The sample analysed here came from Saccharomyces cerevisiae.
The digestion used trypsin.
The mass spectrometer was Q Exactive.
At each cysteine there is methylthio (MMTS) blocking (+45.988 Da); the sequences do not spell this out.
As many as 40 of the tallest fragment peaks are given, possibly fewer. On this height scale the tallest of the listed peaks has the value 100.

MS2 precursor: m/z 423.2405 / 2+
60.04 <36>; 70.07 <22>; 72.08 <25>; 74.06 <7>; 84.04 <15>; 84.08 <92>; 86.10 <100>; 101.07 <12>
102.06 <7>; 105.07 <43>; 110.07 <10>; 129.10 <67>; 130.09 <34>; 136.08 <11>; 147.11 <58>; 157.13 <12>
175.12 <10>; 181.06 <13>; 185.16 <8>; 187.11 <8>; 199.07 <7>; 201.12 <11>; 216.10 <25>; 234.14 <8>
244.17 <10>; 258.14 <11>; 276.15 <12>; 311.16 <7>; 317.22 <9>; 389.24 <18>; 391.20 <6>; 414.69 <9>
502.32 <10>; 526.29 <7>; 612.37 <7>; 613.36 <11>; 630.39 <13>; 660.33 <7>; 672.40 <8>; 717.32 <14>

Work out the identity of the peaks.
147.11 y1+ +K, 276.15 y2+ +E, 389.24 y3+ +L, 502.32 y4+ +I, 216.10 b2+ +SQ, 129.10 y1-H2O+, 130.09 y1-NH3+, 258.14 y2-H2O+, 612.37 y5-H2O+, 613.36 y5-NH3+, 199.07 b2-NH3+, 60.04 a1+, 84.04 Imm-E-H2O, 84.08 Imm-K-NH3, 86.10 Imm-L/I, 101.07 Imm-Q, 102.06 Imm-E

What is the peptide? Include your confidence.
SQQILEK
Confidence: secure
Other candidates: n/a